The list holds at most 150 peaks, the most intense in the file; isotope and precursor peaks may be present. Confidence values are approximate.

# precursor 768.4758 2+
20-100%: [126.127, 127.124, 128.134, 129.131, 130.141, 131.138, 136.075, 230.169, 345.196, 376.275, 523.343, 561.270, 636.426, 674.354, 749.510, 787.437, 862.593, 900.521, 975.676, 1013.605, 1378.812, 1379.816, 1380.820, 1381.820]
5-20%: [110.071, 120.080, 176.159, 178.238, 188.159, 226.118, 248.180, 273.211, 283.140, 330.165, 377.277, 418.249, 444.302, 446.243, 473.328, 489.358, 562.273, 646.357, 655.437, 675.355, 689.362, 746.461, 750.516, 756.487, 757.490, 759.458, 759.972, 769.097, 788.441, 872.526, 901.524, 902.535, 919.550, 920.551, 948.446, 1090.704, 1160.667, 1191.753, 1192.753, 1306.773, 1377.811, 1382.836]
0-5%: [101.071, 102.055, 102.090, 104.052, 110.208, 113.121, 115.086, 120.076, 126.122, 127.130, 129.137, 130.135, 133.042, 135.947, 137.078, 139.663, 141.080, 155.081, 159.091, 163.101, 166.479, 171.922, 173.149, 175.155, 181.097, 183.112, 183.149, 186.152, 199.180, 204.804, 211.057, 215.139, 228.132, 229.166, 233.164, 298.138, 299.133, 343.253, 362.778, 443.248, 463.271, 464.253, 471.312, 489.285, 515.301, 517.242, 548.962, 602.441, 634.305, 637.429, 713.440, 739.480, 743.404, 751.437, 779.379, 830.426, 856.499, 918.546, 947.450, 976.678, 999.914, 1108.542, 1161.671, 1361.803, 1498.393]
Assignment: [TMT6plex]-DTDLLILFK[TMT6plex] [secure, 99%]
Modifications: a TMT 6/10/11-plex tag on the N-terminus and a TMT 6/10/11-plex tag on K9
Elemental formula: C67[13C]8H124N12[15N]2O19
Precursor mass error: -0.4 ppm
Matched intensity: 73%
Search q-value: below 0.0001
Protein match: Small RNA binding exonuclease protection factor La (SSB, A0ABI7ZJN1)
Protein's organism: Felis catus
Peak assignments: 561.27: b3; 787.44: b5; 131.14: tag reporter; 126.13: tag reporter; 128.13: tag reporter; 900.52: b6; 230.17: tag ion; 376.28: y1; 127.12: tag reporter; 129.13: tag reporter; 674.35: b4; 130.14: tag reporter; 636.43: y3; 523.34: y2; 1013.61: b7; 749.51: y4; 975.68: y6; 345.20: b1; 862.59: y5; 120.08: Imm-F; 901.52: b6 isotope; 1191.75: y8; 1160.67: b8; 446.24: b2; 788.44: b5 isotope; 418.25: a2; 1090.70: y7; 675.36: b4 isotope; 646.36: a4; 750.52: y4 isotope; 562.27: b3 isotope; 330.17: int(TDL); 872.53: a6; 377.28: y1 isotope; 1192.75: y8 isotope; 902.54: b6 2nd isotope; 1161.67: b8 isotope; 637.43: y3 isotope; 126.12: tag reporter; 976.68: y6 isotope; 129.14: tag reporter; 130.14: tag reporter; 127.13: tag reporter; 443.25: int(TDLL)

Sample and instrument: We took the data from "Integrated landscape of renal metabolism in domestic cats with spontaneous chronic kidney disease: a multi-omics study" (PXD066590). Sampled organism(s): Felis catus. Conditions of this sample: material: kidney cortex. Proteins were cut into peptides with trypsin. The spectra were recorded on Orbitrap Fusion Lumos.